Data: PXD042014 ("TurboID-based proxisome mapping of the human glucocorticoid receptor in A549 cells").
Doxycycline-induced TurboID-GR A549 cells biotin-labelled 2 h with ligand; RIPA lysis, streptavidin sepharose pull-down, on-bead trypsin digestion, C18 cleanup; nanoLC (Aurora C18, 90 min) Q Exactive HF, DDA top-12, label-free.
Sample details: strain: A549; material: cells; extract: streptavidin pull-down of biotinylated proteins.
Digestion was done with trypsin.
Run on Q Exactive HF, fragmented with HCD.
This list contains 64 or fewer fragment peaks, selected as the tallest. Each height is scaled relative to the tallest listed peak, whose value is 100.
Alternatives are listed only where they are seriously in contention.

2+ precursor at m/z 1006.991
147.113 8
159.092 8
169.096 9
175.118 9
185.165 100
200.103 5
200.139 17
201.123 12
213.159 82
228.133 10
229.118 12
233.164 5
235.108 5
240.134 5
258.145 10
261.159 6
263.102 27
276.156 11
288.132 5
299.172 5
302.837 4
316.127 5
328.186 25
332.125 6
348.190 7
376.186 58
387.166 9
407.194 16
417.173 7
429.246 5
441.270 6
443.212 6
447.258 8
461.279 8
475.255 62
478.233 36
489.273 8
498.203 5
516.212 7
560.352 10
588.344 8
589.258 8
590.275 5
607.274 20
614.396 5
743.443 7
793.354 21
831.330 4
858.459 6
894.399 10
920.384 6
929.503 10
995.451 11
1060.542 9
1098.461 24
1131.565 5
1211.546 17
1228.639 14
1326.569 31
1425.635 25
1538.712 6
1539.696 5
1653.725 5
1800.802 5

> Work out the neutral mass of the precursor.
2011.967 Da, found by subtracting 1.00728 from the m/z and multiplying the difference by 2.

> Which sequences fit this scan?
{"VIFDIVDLCTTWEAMEK": "99%"}

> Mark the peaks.
147.113: y1, 276.156: y2, 407.194: y3, 478.233: y4, 607.274: y5, 793.354: y6, 894.399: y7, 995.451: y8, 1098.461: y9, 1211.546: y10, 1326.569: y11, 1425.635: y12, 1538.712: y13, 1653.725: y14, 1800.802: y15, 213.159: b2, 475.255: b4, 588.344: b5, 258.145: y2-H2O, 589.258: y5-H2O, 185.165: a2, 447.258: a4, 201.123: internal DI-CO, 229.118: internal DI, 233.164: internal IF-CO, 235.108: internal FD-CO, 261.159: internal IF, 263.102: internal FD, 288.132: internal TW, 316.127: internal WE, 328.186: internal DIV, 332.125: internal DLC, 376.186: internal IFD, 387.166: internal WEA, 417.173: internal TWE, 441.270: internal IVDL, 443.212: internal DIVD, 489.273: internal IFDI, 159.092: imm(W)

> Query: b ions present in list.
b2, b4 and b5.

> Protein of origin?
Aldo-keto reductase family 1 member C3 (AKR1C3, P42330), residues 137 to 153.

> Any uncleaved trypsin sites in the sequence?
None were missed.